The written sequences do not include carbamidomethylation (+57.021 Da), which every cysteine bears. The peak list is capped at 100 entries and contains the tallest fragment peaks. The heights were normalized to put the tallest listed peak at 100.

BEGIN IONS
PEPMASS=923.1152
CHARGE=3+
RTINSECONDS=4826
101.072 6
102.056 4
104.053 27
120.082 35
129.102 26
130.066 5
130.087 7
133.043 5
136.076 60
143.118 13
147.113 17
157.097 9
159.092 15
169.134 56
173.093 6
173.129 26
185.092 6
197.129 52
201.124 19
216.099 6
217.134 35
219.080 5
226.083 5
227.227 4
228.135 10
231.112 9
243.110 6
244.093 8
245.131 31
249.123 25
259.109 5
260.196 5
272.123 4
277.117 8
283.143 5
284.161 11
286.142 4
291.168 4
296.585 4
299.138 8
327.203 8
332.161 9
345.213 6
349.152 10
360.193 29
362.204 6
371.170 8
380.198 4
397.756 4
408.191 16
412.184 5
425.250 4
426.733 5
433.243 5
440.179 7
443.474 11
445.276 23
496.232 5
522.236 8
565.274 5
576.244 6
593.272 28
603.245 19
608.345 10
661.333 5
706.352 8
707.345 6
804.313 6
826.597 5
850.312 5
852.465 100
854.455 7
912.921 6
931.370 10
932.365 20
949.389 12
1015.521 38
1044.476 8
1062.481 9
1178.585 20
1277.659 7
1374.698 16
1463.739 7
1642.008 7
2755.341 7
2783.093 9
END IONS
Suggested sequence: EFTNEGDGVIIMSPVYYPFYNAIK, confident, 99%
Mods: none
Monoisotopic mass: 2766.3251 Da
Error: -0.5 ppm
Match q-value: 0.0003
Order taken from the database: E1-F2, T3-G8, I11-S13, P18-F19, N21-A22
Peak annotations:
| m/z | ion |
|---|---|
| 852.465 | y7 |
| 136.076 | Y immonium |
| 169.134 | int. PV-CO |
| 197.129 | int. PV |
| 1015.521 | y8 |
| 120.082 | F immonium |
| 217.134 | int. IM-CO |
| 245.131 | int. IM |
| 360.193 | int. PVY |
| 593.272 | int. PFYNA |
| 104.053 | M immonium |
| 129.102 | y1-H2O |
| 249.123 | a2 |
| 445.276 | y4 |
| 932.365 | b9-NH3 |
| 1178.585 | y9 |
| 603.245 | b5-H2O |
| 147.113 | y1 |
| 408.191 | int. YPF |
| 1374.698 | y11 |
| 949.389 | b9 |
| 284.161 | int. SPV |
| 608.345 | y5 |
| 931.370 | b9-H2O |
| 349.152 | int. YNA |
| 332.161 | int. IMS |
| 1062.481 | b10 |
| 157.097 | int. GV |
| 706.352 | int. PFYNAI |
| 522.236 | int. PFYN |
| 244.093 | int. NE |
| 1044.476 | b10-H2O |
| 277.117 | b2 |
| 130.087 | y1-NH3 |
| 1277.659 | y10 |
| 185.092 | int. SP |
| 216.099 | int. TN |
| 219.080 | int. MS |
| 226.083 | int. NE-H2O |
| 259.109 | b2-H2O |
| 850.312 | b8 |
| 260.196 | y2 |
| 426.733 | y7^2+ |
| 102.056 | a1 |
| 272.123 | int. DGV |

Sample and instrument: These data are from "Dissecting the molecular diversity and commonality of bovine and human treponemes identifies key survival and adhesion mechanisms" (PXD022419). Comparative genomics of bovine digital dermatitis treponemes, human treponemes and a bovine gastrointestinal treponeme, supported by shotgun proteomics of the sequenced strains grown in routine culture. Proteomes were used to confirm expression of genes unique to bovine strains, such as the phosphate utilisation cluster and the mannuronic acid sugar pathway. Recorded for this sample: material: cell pellet. Proteins were proteolysed with trypsin. Note that the instrument was Q Exactive.